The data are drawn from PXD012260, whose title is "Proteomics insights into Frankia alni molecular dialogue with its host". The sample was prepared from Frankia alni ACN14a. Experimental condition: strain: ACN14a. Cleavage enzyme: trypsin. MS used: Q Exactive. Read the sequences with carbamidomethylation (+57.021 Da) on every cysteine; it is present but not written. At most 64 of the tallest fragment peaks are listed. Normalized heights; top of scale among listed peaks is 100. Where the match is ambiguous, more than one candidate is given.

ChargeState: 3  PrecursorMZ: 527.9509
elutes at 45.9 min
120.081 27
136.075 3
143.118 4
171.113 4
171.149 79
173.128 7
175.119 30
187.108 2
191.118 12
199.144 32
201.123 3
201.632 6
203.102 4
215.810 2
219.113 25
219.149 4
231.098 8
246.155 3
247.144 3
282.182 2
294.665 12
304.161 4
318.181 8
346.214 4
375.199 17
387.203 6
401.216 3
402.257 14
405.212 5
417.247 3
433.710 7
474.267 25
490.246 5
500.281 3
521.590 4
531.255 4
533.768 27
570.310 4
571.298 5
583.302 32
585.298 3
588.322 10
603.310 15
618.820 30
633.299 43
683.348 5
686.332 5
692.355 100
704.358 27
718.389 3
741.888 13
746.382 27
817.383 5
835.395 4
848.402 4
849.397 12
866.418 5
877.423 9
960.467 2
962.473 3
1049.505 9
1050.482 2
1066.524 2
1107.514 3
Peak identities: y_1 = 175.119, y_3 = 402.257, y_3^2 = 201.632, y_5 = 588.322, y_5^2 = 294.665, y_7 = 866.418, y_7^2 = 433.710, y_9 = 1066.524, y_9^2 = 533.768, y_10^2 = 583.302, y_11^2 = 618.820, y_12^2 = 692.355, y_13^2 = 741.888, b_2 = 199.144, b_3 = 346.214, b_4 = 417.247, y_5-18 = 570.310, y_5-17 = 571.298, y_7-18 = 848.402, y_8-17 = 962.473, y_9-17 = 1049.505, y_12-18^2 = 683.348, a_2 = 171.149, AV-28 internal = 143.118, AV internal = 171.113, SI-28 internal = 173.128, VS internal = 187.108, FA-28 internal = 191.118, SI internal = 201.123, FA internal = 219.113, VF-28 internal = 219.149, VF internal = 247.144, VFA internal = 318.181, FAVS internal = 405.212, imm F = 120.081, imm Y = 136.075
Rank 1: VVFAVSIYDADARR
Confidence: 99%
Elemental formula: C71H112N20O21
Error: -0.1 ppm
Explained intensity: 68%
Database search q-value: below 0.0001
Source protein: Tellurium resistance protein (FRAAL5064, Q0RFN7)
Protein positions: 109-122
Species: Frankia alni
Neutral mass: 1580.831 Da
Order taken from the database: S6-I7, Y8-D9, A10-D11, A12-R13
Probably mixed in: VRDFDLMTEVAER, charge 3, m/z 527.60; its peaks: y_2 = 304.161, y_3 = 375.199, y_4 = 474.267, y_5 = 603.310, b_5 = 633.299, y_6 = 704.358, b_6 = 746.382, y_7 = 835.395, b_7 = 877.423, b_9 = 1107.514